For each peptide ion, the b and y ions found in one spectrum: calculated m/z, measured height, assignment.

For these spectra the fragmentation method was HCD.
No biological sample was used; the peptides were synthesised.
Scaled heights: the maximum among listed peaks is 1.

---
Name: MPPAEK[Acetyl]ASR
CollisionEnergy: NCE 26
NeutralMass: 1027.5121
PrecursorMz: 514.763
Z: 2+
peak_mz: [175.119,229.101,262.151,326.153,333.188,397.190,400.717,449.243,503.294,632.336,703.373,800.426,897.479]
I: [0.01,0.21,0.01,0.03,0.01,0.01,0.38,1.00,0.03,0.04,0.06,1.00,0.14]
assignment: ["y(1)","b(2)","y(2)","b(3)","y(3)","b(4)","y(7)^2","y(8)^2","y(4)","y(5)","y(6)","y(7)","y(8)"]

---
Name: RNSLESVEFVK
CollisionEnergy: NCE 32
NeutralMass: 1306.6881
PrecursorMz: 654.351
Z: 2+
peak_mz: [147.113,246.181,271.151,344.175,358.183,393.250,393.709,458.230,471.267,522.292,531.764,600.310,687.342,708.393,786.410,915.453,1037.551,1062.521,1151.594,1161.590]
I: [0.50,0.30,0.02,0.03,0.01,0.20,0.06,0.12,0.03,0.07,0.04,0.13,0.18,0.04,0.29,1.00,0.02,0.58,0.02,0.25]
assignment: ["y(1)","y(2)","b(2)","b(6)^2","b(3)","y(3)","b(7)^2","b(8)^2","b(4)","y(4)","b(9)^2","b(5)","b(6)","y(6)","b(7)","b(8)","y(9)","b(9)","y(10)","b(10)"]

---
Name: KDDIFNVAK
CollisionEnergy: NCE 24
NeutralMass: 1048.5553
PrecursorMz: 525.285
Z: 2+
peak_mz: [147.113,218.150,244.129,317.218,359.156,367.179,416.714,431.261,452.232,472.240,578.330,619.309,691.414,733.352,806.441,832.420,903.457,921.468]
I: [0.37,0.30,0.17,0.06,0.18,0.05,0.07,0.10,0.02,0.11,0.28,0.04,0.20,0.13,0.37,0.23,0.30,1.00]
assignment: ["y(1)","y(2)","b(2)","y(3)","b(3)","b(6)^2","b(7)^2","y(4)","b(8)^2","b(4)","y(5)","b(5)","y(6)","b(6)","y(7)","b(7)","b(8)","y(8)"]

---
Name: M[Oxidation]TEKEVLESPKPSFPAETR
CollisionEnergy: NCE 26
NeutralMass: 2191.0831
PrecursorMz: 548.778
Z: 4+
peak_mz: [249.090,276.167,287.153,360.687,367.673,378.133,405.209,406.216,424.215,452.730,476.246,488.736,516.777,532.252,565.304,573.299,608.820,635.271,648.674,673.341,682.357,720.367,729.883,734.339,736.869,810.403,847.423,904.452,976.466,1063.498]
I: [0.02,0.08,1.00,0.02,0.03,0.01,0.17,0.02,0.03,0.02,0.27,0.05,0.02,0.02,0.07,0.60,0.14,0.06,0.02,0.21,0.02,0.01,0.08,0.18,0.27,0.33,0.08,0.06,0.13,0.07]
assignment: ["b(2)","y(2)","y(5)^2","y(6)^2","b(6)^2","b(3)","y(3)","y(11)^3","b(7)^2","y(8)^2","y(4)","b(8)^2","y(9)^2","b(9)^2","y(10)^2","y(5)","y(11)^2","b(5)","y(17)^3","y(12)^2","y(18)^3","y(6)","y(13)^2","b(6)","b(13)^2","b(14)^2","b(7)","y(8)","b(8)","b(9)"]

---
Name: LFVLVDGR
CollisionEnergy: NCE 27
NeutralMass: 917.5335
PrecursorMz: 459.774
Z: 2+
peak_mz: [175.119,232.140,261.160,329.698,347.167,360.228,446.236,473.312,559.320,658.388,805.457]
I: [0.01,0.28,0.65,0.02,0.10,0.16,0.34,0.02,0.65,1.00,0.13]
assignment: ["y(1)","y(2)","b(2)","y(6)^2","y(3)","b(3)","y(4)","b(4)","y(5)","y(6)","y(7)"]